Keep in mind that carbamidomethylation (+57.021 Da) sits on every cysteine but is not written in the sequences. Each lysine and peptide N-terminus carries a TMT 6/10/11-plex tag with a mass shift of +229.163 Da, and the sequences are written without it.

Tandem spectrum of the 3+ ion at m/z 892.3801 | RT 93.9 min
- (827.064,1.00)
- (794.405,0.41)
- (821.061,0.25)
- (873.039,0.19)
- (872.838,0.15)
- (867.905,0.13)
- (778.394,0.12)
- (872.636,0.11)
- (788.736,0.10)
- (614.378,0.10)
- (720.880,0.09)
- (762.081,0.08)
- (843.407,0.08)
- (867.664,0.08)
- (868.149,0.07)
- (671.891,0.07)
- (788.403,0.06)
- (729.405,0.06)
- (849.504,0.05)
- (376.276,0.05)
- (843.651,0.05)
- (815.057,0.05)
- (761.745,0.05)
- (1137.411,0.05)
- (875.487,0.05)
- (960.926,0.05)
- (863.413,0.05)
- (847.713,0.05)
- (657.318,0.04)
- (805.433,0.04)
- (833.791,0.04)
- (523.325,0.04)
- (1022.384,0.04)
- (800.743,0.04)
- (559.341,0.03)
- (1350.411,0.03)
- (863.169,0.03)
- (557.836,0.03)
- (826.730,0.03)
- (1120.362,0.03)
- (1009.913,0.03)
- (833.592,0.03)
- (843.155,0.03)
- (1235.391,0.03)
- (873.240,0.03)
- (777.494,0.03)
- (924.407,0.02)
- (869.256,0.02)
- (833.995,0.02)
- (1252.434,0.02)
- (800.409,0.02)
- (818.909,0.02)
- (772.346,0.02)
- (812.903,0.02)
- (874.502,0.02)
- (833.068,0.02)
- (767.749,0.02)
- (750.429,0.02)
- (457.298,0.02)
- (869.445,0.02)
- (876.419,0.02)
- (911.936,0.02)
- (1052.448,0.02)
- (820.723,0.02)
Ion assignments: 376.276: y1; 657.318: y3; 772.346: y4; 1120.362: y6; 1235.391: y7; 1350.411: y8; 457.298: b2; 523.325: b6++; 720.880: b9++; 778.394: b10++; 1009.913: b13++; 559.341: y3-H3PO4; 1022.384: y6-H3PO4; 1137.411: y7-H3PO4; 1252.434: y8-H3PO4; 557.836: b7-H3PO4++; 614.378: b8-H3PO4++; 671.891: b9-H3PO4++; 729.405: b10-H3PO4++; 812.903: b11-H3PO4++; 960.926: b13-H3PO4++
Best hit: NISSGKS(ph)IDDS(ph)T(ph)DNS(ph)K
Probability correct: 70%
Lower-ranked matches: NIS(ph)SGKSIDDS(ph)T(ph)DNS(ph)K [15%]; NISS(ph)GKSIDDS(ph)T(ph)DNS(ph)K [10%]
From protein: Major facilitator superfamily-related transporter, putative (PF3D7_0614300, C6KSY4)

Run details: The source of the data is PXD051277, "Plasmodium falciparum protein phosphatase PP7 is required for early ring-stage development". Origin (species): Plasmodium falciparum 3D7. The sample: strain: 3D7 DiCre PP7-HA:loxP; material: schizonts (saponin-lysed parasite pellet); medium: RPMI 1640 with Albumax II in human erythrocytes; extract: SMOAC phosphopeptide enrichment, basic reversed-phase fractionation; tmt channels: vehicle (DMSO) vs rapamycin-induced PP7 disruption, 5 each; fraction: fraction 4. The proteins underwent trypsin digestion. Instrument: Orbitrap Eclipse; fragmentation: CID.